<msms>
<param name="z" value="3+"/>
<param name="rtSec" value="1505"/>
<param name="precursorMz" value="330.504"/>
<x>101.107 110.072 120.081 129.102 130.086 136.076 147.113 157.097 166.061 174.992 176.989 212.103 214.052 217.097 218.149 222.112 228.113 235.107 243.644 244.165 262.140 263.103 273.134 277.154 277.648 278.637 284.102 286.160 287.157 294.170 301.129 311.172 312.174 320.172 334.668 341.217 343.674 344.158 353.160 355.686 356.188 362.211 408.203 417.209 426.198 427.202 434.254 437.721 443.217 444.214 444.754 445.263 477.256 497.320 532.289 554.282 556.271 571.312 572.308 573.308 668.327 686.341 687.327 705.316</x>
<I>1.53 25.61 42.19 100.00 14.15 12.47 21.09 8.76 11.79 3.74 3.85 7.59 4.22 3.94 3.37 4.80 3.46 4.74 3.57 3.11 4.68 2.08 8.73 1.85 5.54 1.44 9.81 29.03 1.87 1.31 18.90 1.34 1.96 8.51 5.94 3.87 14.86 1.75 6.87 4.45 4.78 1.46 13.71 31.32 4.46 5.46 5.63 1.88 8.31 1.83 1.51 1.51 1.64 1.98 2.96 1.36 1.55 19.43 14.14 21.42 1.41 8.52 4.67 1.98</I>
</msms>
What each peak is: immonium K = 101.11, immonium H = 110.07, immonium F = 120.08, a2 = 129.10, y1-NH3 = 130.09, y1 = 147.11, b2 = 157.10, internal FD-CO = 235.11, internal FD = 263.10, y4-NH3^2+ = 277.65, y4^2+ = 286.16, internal HR = 294.17, y5-H2O^2+ = 334.67, y5^2+ = 343.67, y6-H2O^2+ = 408.20, y6^2+ = 417.21, y3 = 434.25, y4-NH3 = 554.28, y4 = 571.31, y5-H2O = 668.33, y5 = 686.34
Ranked matches:
1. GVFDHRMK | 98%
Modifications: none; Elemental formula: C43H68N14O11S; Calculated mass: 988.4913 Da; Matched intensity: 62%; Bonds covered: 5 of 7; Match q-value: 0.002; Protein match: Sorting nexin-2 (Snx2, Q9CWK8); Residues whose order the peaks leave open: G1-V2, R6-M7

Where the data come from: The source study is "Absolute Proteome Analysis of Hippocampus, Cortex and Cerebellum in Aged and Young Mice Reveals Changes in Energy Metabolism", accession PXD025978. Taxonomy: Mus musculus. Sample details: strain: C57BL/10J; extract: SDS lysate, MED FASP LysC and trypsin digest. Peptides were produced with trypsin as the protease. MS instrument: Q Exactive HF | fragmentation: HCD.